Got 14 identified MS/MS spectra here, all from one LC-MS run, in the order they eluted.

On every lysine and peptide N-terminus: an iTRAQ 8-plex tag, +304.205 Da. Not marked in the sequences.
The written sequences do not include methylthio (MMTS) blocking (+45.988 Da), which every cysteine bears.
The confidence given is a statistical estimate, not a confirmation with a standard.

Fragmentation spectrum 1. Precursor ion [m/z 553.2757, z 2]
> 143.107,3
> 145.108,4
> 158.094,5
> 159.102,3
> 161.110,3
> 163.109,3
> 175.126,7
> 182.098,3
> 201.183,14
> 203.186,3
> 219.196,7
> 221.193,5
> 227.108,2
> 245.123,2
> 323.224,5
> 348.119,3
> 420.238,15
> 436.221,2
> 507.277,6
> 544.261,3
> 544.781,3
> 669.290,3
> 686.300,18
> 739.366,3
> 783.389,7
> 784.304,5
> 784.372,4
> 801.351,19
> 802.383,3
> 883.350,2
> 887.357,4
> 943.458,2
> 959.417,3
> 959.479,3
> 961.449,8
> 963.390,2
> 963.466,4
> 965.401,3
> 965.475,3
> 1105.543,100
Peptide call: DSYSSSR (90%)
Calculated monoisotopic mass: 1104.5354 Da
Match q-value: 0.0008
Order not shown by the fragments: S4-R7
Labelled peaks:
y1-NH3	158.094
y2-NH3	245.123
b1	420.238
y4	436.221
b2	507.277
precursor-H2O^2	544.261
y6-NH3	669.290
y6	686.300
b4-H2O	739.366
precursor	1105.543

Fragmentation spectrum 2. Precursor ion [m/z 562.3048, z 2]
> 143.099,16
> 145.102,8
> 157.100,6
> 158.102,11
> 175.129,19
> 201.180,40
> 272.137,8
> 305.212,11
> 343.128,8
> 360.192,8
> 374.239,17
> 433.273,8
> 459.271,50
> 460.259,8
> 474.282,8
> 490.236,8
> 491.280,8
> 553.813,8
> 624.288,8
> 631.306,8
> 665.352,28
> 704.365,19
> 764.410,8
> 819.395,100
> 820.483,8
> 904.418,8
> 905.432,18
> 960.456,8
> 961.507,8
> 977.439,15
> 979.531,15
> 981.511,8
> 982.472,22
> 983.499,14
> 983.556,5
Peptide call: STGDVAGGR (90%)
Calculated monoisotopic mass: 1122.5936 Da
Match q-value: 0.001
Organism: Homo sapiens
Order not shown by the fragments: S1-T2, G3-D4, A6-R9
Labelled peaks:
y3-NH3	272.137
whole tag	305.212
y4	360.192
y5	459.271
y7	631.306
b4	665.352
b5	764.410

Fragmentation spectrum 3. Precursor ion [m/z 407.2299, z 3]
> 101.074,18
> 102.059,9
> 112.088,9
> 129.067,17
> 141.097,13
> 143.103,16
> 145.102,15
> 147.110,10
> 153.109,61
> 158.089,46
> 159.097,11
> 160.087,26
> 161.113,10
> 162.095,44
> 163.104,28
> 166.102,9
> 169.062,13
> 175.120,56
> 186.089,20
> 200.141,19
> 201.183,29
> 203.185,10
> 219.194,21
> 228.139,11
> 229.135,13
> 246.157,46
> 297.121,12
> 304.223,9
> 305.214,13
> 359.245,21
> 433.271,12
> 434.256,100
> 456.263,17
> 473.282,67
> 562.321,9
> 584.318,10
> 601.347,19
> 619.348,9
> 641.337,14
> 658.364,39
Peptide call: EQGQNLAR (99%)
Calculated monoisotopic mass: 1218.6624 Da
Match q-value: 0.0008
Order not shown by the fragments: none
Labelled peaks:
imm(R-NH3)	112.088
y1	175.120
internal QG	186.089
y2	246.157
whole tag	305.214
y3	359.245
b1	434.256
y4-NH3	456.263
y4	473.282
b2	562.321
y5-NH3	584.318
y5	601.347
y6-NH3	641.337
y6	658.364

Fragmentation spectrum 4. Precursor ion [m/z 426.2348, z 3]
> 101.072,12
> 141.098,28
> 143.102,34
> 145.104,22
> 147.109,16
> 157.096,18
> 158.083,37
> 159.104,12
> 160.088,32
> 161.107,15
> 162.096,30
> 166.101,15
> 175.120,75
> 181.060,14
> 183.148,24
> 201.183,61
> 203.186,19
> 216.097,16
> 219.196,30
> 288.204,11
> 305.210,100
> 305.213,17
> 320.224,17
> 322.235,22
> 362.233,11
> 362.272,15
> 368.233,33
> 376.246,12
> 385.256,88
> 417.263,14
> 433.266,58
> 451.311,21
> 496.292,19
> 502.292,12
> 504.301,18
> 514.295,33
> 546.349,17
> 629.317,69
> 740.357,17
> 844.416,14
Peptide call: QSQDEPLR (90%)
Calculated monoisotopic mass: 1275.6726 Da
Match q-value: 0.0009
Organism: Homo sapiens
Order not shown by the fragments: S2-Q3
Labelled peaks:
imm(Q)	101.072
y1	175.120
y2	288.204
whole tag	305.213
y3-NH3	368.233
y3	385.256
b1	433.266
y4-H2O	496.292
b2-H2O	502.292
y4	514.295
y5	629.317
y6-NH3	740.357
y7	844.416

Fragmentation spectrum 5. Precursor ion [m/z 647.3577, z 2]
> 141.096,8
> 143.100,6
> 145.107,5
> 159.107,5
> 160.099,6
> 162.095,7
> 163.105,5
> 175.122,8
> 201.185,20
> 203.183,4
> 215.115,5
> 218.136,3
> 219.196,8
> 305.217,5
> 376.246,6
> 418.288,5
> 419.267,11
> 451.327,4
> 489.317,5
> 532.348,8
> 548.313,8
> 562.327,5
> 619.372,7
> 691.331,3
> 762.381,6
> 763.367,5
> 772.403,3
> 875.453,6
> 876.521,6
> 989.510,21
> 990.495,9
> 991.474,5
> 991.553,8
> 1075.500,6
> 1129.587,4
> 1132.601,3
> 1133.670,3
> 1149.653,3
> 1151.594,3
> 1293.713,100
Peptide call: NLAESSGVGR (90%)
Calculated monoisotopic mass: 1292.6991 Da
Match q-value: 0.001
Organism: Homo sapiens
Order not shown by the fragments: E4-G9
Labelled peaks:
y1	175.122
y2-NH3	215.115
whole tag	305.217
b1	419.267
b2	532.348
y7	691.331
y8	762.381
y9	875.453
precursor	1293.713

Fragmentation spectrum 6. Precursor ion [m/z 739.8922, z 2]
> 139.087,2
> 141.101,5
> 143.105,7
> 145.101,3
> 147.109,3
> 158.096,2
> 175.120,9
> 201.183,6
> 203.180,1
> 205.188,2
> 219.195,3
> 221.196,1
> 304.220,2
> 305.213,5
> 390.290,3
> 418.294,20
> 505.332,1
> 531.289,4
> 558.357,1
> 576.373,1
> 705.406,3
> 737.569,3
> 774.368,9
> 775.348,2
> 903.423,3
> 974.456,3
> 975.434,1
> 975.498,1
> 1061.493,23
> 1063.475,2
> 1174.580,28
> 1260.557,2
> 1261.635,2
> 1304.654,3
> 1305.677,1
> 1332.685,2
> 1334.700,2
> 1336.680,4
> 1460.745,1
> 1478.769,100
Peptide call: ISAEGGEQVER (99%)
Calculated monoisotopic mass: 1477.7679 Da
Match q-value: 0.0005
Organism: Homo sapiens
Order not shown by the fragments: G5-E7, Q8-E10
Labelled peaks:
y1	175.120
whole tag	305.213
b1	418.294
b2	505.332
y4	531.289
b3-H2O	558.357
b3	576.373
b4	705.406
y7	774.368
y8	903.423
y9	974.456
y10	1061.493
b10	1304.654

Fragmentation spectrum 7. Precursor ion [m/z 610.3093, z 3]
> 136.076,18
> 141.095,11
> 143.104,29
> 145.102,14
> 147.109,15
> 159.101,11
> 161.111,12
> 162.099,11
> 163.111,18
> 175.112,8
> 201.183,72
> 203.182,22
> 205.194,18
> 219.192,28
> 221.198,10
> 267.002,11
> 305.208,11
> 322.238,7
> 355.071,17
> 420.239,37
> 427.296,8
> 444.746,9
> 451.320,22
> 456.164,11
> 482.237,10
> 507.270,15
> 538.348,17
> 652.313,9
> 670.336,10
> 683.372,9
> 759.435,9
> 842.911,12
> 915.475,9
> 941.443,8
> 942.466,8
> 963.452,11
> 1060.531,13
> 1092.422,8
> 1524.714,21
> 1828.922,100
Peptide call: NHEMFEGNDK (90%)
Calculated monoisotopic mass: 1827.9035 Da
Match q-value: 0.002
Organism: Homo sapiens
Order not shown by the fragments: N1-M4, E6-D9
Labelled peaks:
y1	451.320
b5^2	482.237
y6^2	507.270
b5	963.452
precursor	1828.922

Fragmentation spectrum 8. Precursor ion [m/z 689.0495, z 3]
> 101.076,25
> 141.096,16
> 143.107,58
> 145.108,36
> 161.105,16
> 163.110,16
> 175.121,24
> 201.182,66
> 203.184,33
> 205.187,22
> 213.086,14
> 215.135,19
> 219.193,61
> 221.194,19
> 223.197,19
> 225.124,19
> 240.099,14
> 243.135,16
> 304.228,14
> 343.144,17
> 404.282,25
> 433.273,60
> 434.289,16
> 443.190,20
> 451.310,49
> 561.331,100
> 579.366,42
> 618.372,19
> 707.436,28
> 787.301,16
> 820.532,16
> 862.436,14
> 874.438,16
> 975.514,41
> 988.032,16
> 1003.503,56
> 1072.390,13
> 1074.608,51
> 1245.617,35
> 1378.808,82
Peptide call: QQPDTELEIQQK (99%)
Calculated monoisotopic mass: 2064.1313 Da
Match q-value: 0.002
Organism: Homo sapiens
Order not shown by the fragments: P3-E6, L7-E8
Labelled peaks:
b1	433.273
y1-NH3	434.289
y1	451.310
b2	561.331
y2	579.366
y3	707.436
y4	820.532
b6	1003.503
b8	1245.617

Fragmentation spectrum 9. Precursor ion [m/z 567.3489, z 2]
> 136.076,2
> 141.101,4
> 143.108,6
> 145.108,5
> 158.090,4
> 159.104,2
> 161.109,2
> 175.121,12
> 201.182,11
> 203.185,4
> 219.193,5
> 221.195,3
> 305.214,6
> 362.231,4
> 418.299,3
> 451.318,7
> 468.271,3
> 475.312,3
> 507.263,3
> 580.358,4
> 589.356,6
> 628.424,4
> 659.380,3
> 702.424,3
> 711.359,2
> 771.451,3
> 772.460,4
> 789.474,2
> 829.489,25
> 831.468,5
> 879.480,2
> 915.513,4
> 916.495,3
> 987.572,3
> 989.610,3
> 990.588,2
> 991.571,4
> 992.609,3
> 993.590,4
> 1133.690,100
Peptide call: GLNISAVR (90%)
Calculated monoisotopic mass: 1132.6871 Da
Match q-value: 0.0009
Organism: Homo sapiens
Order not shown by the fragments: I4-S5, A6-V7
Labelled peaks:
y1-NH3	158.090
y1	175.121
b1	362.231
b2	475.312
b3	589.356
y6	659.380
b5-H2O	771.451
y7	772.460
b5	789.474
precursor	1133.690

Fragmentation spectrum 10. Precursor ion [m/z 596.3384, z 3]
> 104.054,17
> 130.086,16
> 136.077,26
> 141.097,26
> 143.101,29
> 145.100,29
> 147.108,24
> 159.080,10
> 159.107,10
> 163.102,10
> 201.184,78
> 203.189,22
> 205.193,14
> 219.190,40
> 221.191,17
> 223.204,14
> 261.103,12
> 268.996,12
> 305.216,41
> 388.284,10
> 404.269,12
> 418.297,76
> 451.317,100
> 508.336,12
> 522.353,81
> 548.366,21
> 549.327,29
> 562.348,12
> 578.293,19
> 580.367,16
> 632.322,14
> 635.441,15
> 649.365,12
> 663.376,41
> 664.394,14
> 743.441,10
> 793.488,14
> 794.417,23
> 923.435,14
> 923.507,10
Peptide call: IMNMEAGTLAK (99%)
Calculated monoisotopic mass: 1785.9942 Da
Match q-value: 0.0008
Organism: Homo sapiens
Order not shown by the fragments: E5-T8
Labelled peaks:
imm(M)	104.054
b1	418.297
y1	451.317
y2	522.353
b2	549.327
y3	635.441
b3	663.376
b4	794.417

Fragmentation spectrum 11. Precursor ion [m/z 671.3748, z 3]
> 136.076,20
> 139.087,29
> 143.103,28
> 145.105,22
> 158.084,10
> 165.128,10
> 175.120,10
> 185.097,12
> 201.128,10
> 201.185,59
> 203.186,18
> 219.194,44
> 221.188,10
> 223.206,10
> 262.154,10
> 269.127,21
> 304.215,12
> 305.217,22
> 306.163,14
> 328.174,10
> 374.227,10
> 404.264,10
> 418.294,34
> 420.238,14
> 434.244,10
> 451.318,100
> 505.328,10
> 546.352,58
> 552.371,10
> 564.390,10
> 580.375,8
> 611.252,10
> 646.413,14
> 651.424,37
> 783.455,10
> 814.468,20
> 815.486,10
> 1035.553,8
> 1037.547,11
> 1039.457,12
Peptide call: IQPGNPSCTLSLK (90%)
Calculated monoisotopic mass: 2011.1056 Da
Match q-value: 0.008
Order not shown by the fragments: P3-N5, P6-L10, S11-L12
Labelled peaks:
b1	418.294
y1	451.318
b2	546.352
y3	651.424
b5	814.468

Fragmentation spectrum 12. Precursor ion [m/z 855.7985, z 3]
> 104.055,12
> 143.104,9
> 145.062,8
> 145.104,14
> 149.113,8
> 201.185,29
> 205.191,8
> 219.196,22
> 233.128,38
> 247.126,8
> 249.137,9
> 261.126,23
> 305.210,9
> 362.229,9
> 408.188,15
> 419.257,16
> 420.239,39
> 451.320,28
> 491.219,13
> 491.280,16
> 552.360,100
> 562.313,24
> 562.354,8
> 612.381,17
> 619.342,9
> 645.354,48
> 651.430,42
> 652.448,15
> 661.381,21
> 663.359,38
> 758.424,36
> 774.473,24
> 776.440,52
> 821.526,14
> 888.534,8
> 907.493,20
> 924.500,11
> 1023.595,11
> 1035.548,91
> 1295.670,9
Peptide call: DAATIMQPYFTSNGLVTK (99%)
Calculated monoisotopic mass: 2564.3770 Da
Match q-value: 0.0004
Organism: Homo sapiens
Order not shown by the fragments: P8-Y9, F10-N13, G14-L15
Labelled peaks:
imm(M)	104.055
whole tag	305.210
b1	420.239
y1	451.320
b2	491.280
y2	552.360
b3	562.313
b4-H2O	645.354
y3	651.430
b4	663.359
b5-H2O	758.424
b5	776.440
y5	821.526
b6	907.493
b7	1035.548
b9	1295.670

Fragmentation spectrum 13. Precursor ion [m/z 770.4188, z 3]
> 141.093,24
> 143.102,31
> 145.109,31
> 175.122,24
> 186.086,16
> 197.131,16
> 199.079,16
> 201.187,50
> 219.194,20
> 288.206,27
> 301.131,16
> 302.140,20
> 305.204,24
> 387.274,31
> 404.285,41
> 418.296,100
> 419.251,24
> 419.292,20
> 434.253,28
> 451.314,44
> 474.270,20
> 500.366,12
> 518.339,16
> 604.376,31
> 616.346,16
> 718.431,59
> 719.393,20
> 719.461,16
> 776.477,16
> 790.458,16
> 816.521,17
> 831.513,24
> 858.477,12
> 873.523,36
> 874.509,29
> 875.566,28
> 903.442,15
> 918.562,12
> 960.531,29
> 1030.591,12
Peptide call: IWNLSENSTSGSTQLVLR (99%)
Calculated monoisotopic mass: 2308.2330 Da
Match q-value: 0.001
Organism: Homo sapiens
Order not shown by the fragments: S5-T9, G11-Q14
Labelled peaks:
y1	175.122
y2	288.206
y3	387.274
b1	418.296
y4	500.366
b2	604.376
b3	718.431
b4	831.513
y8	873.523
y9	960.531

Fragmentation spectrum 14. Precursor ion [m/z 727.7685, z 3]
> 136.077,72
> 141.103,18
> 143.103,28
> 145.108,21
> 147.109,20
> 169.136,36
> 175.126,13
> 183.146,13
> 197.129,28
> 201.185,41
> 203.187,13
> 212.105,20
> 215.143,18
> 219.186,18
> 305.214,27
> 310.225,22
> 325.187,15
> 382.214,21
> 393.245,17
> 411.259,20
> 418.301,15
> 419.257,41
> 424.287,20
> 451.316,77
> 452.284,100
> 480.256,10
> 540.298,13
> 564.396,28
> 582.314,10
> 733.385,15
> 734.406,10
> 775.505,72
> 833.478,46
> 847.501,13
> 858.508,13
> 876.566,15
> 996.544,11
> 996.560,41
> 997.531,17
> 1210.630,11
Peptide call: FPGINYPVLTPNLK (90%)
Calculated monoisotopic mass: 2180.2819 Da
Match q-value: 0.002
Organism: Homo sapiens
Order not shown by the fragments: P2-N5, P7-T10, P11-N12
Labelled peaks:
imm(Y)	136.077
internal PV	197.129
internal PN	212.105
whole tag	305.214
internal PNL	325.187
internal PVLT	411.259
a1	424.287
y1	451.316
b1	452.284
y2	564.396
y4	775.505
b5	833.478
b6	996.544

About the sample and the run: organism=Homo sapiens. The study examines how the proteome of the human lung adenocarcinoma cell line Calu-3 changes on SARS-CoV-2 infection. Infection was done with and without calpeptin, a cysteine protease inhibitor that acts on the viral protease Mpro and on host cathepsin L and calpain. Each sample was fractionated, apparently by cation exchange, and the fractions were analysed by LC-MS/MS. The sample: strain: Calu-3; material: cells. Enzyme used for proteolysis: trypsin. The measurements were made on TripleTOF 5600.